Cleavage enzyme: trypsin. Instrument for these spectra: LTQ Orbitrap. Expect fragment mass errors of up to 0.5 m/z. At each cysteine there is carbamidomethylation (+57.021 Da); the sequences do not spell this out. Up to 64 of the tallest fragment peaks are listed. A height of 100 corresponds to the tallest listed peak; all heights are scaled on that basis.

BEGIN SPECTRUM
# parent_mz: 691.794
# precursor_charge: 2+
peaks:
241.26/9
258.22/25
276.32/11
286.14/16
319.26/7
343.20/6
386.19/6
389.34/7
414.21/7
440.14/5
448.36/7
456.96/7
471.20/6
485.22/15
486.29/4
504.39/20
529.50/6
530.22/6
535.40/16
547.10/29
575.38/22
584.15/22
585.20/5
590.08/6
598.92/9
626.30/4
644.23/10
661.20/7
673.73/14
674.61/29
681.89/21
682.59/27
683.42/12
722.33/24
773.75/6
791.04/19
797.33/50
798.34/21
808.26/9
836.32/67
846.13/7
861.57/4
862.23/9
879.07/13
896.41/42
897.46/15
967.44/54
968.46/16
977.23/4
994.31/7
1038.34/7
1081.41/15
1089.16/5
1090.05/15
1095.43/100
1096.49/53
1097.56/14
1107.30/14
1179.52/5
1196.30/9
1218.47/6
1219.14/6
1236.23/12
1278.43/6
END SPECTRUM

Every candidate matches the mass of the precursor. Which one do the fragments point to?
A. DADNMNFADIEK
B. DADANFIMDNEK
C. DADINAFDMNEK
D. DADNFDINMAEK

Option A.

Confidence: 99%
Interpreted peaks:
389.34  y3
504.39  y4
575.38  y5
722.33  y6
836.32  y7
967.44  y8
1081.41  y9
598.92  y10++
547.10  b5
661.20  b6
808.26  b7
994.31  b9
1107.30  b10
1179.52  y10-NH3
530.22  b5-NH3
644.23  b6-NH3
862.23  b8-NH3
977.23  b9-NH3
1218.47  b11-H2O
682.59  p-H2O++
968.46  y8 13C